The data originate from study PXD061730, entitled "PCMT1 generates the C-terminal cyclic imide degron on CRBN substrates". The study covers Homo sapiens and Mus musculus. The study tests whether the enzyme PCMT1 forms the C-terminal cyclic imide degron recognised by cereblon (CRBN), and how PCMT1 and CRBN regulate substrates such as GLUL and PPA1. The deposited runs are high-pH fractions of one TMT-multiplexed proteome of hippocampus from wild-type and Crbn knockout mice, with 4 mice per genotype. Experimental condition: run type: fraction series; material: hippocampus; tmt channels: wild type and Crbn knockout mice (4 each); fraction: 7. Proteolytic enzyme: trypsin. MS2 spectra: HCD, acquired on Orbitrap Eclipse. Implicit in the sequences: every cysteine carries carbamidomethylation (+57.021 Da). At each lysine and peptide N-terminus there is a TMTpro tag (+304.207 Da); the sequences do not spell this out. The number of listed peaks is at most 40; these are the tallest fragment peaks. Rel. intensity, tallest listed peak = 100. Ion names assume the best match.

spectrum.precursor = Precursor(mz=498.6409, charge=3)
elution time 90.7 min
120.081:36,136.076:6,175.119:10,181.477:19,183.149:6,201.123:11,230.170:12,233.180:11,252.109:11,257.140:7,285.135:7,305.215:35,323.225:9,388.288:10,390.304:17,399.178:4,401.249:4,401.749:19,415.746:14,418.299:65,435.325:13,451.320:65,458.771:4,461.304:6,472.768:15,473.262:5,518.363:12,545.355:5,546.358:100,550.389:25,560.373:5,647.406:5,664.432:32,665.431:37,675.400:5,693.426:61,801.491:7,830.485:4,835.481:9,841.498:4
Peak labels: 451.32 = y1; 550.39 = y2; 664.43 = y3; 801.49 = y4; 401.25 = y4(2+); 418.30 = b1; 546.36 = b2; 693.43 = b3; 830.49 = b4; 415.75 = b4(2+); 472.77 = b5(2+); 647.41 = y3-17; 390.30 = a1; 518.36 = a2; 665.43 = a3; 252.11 = HN internal; 257.14 = FH-28 internal; 285.14 = FH internal; 399.18 = FHN internal; 120.08 = Imm-F; 305.22 = tag ion
Peptide call: LQFHNVK
Confidence in the match: highly likely
Other possibilities: IQFHNVK [less likely]
The sequence fits with Ile and with Leu.
Modifications: only the fixed ones
Theoretical neutral mass: 1492.9011 Da
Precursor error: -0.2 ppm
Intensity explained: 77%
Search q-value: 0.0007
Measured neutral mass: 1492.901 Da
Order not shown by the fragments: none